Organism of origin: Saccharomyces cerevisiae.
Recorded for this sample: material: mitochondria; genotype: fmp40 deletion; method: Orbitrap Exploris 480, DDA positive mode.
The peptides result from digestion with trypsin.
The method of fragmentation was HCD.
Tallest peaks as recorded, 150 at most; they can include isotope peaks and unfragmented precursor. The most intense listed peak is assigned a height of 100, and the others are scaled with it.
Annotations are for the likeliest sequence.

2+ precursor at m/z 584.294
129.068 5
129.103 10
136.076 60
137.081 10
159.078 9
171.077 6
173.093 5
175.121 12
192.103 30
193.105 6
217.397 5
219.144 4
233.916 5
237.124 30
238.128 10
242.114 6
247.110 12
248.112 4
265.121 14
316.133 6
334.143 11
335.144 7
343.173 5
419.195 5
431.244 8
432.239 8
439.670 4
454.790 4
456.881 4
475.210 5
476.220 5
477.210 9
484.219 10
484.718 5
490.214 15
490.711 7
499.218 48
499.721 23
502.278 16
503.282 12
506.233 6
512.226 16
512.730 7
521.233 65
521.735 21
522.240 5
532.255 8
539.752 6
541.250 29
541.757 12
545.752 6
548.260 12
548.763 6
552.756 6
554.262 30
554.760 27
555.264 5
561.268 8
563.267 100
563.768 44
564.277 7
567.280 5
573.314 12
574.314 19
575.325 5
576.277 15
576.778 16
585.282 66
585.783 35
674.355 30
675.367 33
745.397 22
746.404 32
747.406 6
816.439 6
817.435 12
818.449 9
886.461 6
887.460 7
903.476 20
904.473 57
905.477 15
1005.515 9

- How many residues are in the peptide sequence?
  Number of residues: 12.

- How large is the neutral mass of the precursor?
  First m/z − 1.00728, then × 2: 1166.573 Da.

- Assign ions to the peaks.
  [(175.121, "y1+"), (431.244, "y4+"), (502.278, "y5+"), (573.314, "y6+"), (674.355, "y7+"), (745.397, "y8+"), (816.439, "y9+"), (903.476, "y10+"), (265.121, "b2+"), (343.173, "y3-NH3+"), (247.110, "b2-H2O+"), (334.143, "b3-H2O+"), (476.220, "b5-H2O+"), (237.124, "a2+"), (136.076, "Y immonium"), (137.081, "Y immonium 13C"), (238.128, "a2+ 13C"), (248.112, "b2-H2O+ 13C")]

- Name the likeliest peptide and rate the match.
  YTSAATAAAANR
P(correct): 99%